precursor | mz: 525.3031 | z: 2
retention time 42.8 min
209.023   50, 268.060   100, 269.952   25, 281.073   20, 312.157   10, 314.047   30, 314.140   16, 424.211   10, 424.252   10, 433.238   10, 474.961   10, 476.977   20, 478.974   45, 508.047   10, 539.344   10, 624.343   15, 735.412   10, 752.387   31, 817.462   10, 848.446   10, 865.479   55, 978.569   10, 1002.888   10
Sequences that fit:
#1 ALLQLSYNK 0.99
PTMs: none; Chemical formula: C48H80N12O14; Theoretical neutral mass: 1048.5917 Da; Measured neutral mass: 1048.592 Da; Residues whose order the peaks leave open: L5-S6, Y7-K9
Fragment annotation: {"y3+": 424.211, "y5+": 624.343, "y6+": 752.387, "y7+": 865.479, "y7++": 433.238, "y8+": 978.569, "y7-NH3+": 848.446}

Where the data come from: Protease used: trypsin.